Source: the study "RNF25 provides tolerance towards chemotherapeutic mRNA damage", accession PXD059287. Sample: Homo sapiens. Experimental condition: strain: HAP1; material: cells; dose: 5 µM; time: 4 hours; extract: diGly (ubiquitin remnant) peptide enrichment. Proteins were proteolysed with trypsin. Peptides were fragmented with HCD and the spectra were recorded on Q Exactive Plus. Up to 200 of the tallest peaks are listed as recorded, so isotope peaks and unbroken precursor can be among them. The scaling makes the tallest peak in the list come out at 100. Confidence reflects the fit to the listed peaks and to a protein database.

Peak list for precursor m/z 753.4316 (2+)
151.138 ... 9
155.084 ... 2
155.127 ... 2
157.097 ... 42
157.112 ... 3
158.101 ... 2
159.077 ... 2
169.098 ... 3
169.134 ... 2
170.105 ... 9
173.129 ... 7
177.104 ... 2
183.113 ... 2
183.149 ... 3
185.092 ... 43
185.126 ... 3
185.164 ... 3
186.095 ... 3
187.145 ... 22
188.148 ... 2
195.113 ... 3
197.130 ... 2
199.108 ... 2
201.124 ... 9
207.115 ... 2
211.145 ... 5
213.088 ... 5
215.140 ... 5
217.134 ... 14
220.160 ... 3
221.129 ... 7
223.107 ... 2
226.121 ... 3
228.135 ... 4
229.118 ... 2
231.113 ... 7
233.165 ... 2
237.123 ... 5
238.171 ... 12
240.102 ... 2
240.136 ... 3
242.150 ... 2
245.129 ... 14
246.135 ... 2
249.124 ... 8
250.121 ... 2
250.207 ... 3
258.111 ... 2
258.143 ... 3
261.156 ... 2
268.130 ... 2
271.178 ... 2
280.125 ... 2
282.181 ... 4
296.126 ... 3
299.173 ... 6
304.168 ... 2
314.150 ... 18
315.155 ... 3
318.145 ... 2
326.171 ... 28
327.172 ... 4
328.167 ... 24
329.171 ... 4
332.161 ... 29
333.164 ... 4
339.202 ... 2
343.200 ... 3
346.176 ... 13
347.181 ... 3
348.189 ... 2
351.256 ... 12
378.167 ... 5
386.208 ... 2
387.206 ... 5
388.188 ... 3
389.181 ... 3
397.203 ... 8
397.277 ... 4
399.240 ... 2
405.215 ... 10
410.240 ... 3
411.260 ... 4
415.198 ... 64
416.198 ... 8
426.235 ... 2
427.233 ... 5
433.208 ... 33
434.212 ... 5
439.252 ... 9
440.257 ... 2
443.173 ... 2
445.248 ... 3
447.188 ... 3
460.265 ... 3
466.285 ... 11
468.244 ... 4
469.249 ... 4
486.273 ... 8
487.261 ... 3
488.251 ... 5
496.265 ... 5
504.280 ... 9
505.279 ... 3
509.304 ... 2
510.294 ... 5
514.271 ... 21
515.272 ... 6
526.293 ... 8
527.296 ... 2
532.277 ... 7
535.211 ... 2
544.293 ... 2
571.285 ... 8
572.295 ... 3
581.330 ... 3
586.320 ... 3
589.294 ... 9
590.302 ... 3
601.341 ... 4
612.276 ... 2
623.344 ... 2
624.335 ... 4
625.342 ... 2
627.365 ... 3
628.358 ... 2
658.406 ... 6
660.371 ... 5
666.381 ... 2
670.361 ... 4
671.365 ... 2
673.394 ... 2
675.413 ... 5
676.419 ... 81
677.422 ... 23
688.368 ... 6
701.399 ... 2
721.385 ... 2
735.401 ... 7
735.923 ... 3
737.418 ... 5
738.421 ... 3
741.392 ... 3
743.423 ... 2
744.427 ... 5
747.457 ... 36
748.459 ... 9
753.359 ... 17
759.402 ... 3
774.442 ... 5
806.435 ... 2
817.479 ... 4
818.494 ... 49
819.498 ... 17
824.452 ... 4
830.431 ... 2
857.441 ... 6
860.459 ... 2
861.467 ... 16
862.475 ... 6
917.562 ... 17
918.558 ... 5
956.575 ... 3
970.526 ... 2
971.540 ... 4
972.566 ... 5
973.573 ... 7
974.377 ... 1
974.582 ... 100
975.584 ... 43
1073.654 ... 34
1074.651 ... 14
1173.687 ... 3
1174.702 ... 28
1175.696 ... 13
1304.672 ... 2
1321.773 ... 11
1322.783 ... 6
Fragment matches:
  974.582 y10
  676.419 y6
  415.198 b4-H2O
  818.494 y8
  185.092 b2
  975.584 y10 isotope
  157.097 a2
  747.457 y7
  1073.654 y11
  433.208 b4
  332.161 b3
  326.171 internal PLD
  1174.702 y12
  328.167 internal PFT-H2O
  677.422 y6 isotope
  514.271 b5-H2O
  314.150 b3-H2O
  819.498 y8 isotope
  917.562 y9
  245.129 internal PF
  1074.651 y11 isotope
  217.134 internal PF-CO
  1175.696 y12 isotope
  346.176 internal PFT
  238.171 y2
  351.256 y3
  466.285 y4
  1321.773 y13
  405.215 a4
  201.124 internal TV
  589.294 b6
  504.280 a5
  151.138 y1
  748.459 y7 isotope
  249.124 internal FT
  571.285 b6-H2O
  416.198 b4-H2O isotope
  532.277 b5
  231.113 internal FT-H2O
  221.129 internal FT-CO
  173.129 internal TV-CO
  688.368 b7
  658.406 y6-H2O
  299.173 internal GVAA
  1322.783 y13 isotope
  515.272 b5-H2O isotope
  434.212 b4 isotope
  211.145 internal PL
  918.558 y9 isotope
  660.371 a7
  744.427 precursor-H2O²⁺
  228.135 internal GVA
  670.361 b7-H2O
  327.172 internal PLD isotope
  333.164 b3 isotope
  282.181 internal APL
  329.171 internal PFT-H2O isotope
  258.143 internal TVG
  445.248 internal PFTV
  183.149 internal PL-CO
  220.160 y2-H2O
  505.279 a5 isotope
  956.575 y10-H2O
  186.095 b2 isotope
  590.302 b6 isotope
  240.136 internal AAP
  315.155 b3-H2O isotope
  169.098 internal AP
  759.402 b8
  741.392 b8-H2O
  347.181 internal PFT isotope
  246.135 internal PF isotope
  339.202 internal VAAP
  701.399 y14-NH3²⁺
  158.101 a2 isotope
  671.365 b7-H2O isotope
  229.118 internal LD
  242.150 internal VAA
  183.113 internal TV-H2O
  304.168 a3
Match: SPFTVGVAAPLDLSK(+4.03), very strong, 99%
Modified residues: a SILAC label on K15; Bonds covered: 12 of 14; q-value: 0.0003; Species: Homo sapiens; Observed mass: 1504.849 Da; Order taken from the database: S1-P2, P10-L11